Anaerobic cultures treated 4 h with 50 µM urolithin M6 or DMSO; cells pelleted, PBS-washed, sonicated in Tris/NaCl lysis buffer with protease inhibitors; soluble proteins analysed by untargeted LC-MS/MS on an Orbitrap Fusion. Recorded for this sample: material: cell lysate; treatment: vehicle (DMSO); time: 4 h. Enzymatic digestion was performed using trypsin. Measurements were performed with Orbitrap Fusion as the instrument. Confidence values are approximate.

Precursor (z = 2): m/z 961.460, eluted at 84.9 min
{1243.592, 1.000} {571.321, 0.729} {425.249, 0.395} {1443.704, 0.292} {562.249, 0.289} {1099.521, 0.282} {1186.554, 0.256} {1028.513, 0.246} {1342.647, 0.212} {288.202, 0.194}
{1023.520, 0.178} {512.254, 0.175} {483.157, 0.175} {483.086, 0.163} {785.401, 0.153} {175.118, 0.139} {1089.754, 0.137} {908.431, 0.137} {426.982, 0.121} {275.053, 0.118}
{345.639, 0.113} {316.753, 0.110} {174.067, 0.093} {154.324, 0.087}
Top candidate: VTDYTVGSANEDVPEGIR
Estimated confidence: firm, 99%
Modifications: none | Share of listed intensity explained: 65% | Cleavages seen: 10 of 17 | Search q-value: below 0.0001 | Protein match: dihydrouracil dehydrogenase (NAD(+)) (ygfK, A0A3E2VBH7) | Residues: 963-980 | Neutral mass: 1920.905 Da
Annotation:
| m/z | ion |
|---|---|
| 175.118 | y1 |
| 288.202 | y2 |
| 562.249 | b5-H2O |
| 571.321 | y5 |
| 785.401 | y7 |
| 1028.513 | y9 |
| 1099.521 | y10 |
| 1186.554 | y11 |
| 1243.592 | y12 |
| 1342.647 | y13 |
| 1443.704 | y14 |